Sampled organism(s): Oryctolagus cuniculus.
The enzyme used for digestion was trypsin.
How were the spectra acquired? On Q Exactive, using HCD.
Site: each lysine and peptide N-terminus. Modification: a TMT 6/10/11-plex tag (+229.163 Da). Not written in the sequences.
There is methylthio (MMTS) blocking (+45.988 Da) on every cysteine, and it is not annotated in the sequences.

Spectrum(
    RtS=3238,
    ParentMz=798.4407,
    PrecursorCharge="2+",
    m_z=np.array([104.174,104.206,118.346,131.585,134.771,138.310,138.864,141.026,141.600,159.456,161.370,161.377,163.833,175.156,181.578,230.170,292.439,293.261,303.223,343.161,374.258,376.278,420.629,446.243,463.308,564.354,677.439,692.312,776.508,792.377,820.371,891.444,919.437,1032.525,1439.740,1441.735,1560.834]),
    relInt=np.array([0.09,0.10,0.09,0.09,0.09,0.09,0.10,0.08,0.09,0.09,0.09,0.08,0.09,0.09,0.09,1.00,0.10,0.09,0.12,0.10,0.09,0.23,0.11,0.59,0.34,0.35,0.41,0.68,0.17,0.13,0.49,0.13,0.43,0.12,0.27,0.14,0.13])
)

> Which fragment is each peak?
230.17 (intact tag) | 303.22 (a1) | 343.16 (int DQV) | 376.28 (y1) | 446.24 (b2) | 463.31 (y2) | 564.35 (y3) | 677.44 (y4) | 692.31 (b4) | 776.51 (y5) | 792.38 (a5) | 820.37 (b5) | 891.44 (a6) | 919.44 (b6) | 1032.53 (b7)

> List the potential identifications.
TDMDQVITSK
Chance of being right: 99%
Close rivals: none

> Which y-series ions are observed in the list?
y1, y2, y3, y4 and y5.

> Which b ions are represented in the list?
b2, b4, b5, b6 and b7.

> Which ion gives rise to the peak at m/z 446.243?
The peak at m/z 446.243 is the ion b2, which here means the first 2 residues (TD), charge 1+.